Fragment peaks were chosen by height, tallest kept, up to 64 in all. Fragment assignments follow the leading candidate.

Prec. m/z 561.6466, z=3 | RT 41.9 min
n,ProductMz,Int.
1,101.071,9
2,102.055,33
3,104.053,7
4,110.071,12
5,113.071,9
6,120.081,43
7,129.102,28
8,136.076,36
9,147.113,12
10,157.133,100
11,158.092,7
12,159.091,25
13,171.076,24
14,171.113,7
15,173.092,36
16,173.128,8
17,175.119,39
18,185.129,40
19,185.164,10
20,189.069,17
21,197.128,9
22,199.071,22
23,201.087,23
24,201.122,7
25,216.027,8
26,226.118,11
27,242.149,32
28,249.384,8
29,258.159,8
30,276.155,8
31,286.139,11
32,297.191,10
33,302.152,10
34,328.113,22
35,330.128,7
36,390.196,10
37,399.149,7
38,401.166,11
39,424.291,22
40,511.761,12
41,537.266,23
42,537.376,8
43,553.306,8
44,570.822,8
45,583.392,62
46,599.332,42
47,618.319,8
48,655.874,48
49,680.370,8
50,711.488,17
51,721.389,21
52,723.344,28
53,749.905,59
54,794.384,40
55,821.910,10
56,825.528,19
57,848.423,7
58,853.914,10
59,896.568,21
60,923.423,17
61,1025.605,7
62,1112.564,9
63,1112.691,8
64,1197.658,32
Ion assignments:
y(1): 175.12
y(5): 583.39
y(6): 711.49
y(7): 825.53
y(8): 896.57
y(9): 1025.61
y(10)^2: 570.82
y(11): 1197.66
y(11)^2: 599.33
y(12)^2: 655.87
y(13)^2: 721.39
y(14)^2: 749.91
b(2): 185.13
b(3): 242.15
y(1)-NH3: 158.09
a(2): 157.13
internal LG: 171.11
internal EA-CO: 173.09
internal GM: 189.07
internal EA: 201.09
internal LGD: 286.14
internal LGM: 302.15
immonium E: 102.06
immonium M: 104.05
Candidate: ALGMLGDEANKPLVVR (prob. 99%)
Modified residues: none; Molecular formula: C73H127N21O22S; Share of listed intensity explained: 55%; Backbone bonds with an ion: 11 of 15; Measured neutral mass: 1681.918 Da; Residues whose order the peaks leave open: A1-L2, P12-V15

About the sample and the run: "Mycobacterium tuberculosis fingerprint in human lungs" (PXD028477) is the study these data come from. Organisms in this study: Homo sapiens and Mycobacterium tuberculosis H37Rv. Proof-of-concept study testing whether pulmonary tuberculosis can be diagnosed from exhaled breath condensate (EBC) by detecting Mycobacterium tuberculosis lipids, lipoarabinomannan and proteins. Label-free proteomics compared individual EBCs from smear-positive adult TB patients and culture- or smear-positive children with healthy adults, healthy children and adults with bacterial pneumonia, and followed some children during anti-TB treatment. Cleaved with trypsin. What were the spectra measured on? Q Exactive HF-X.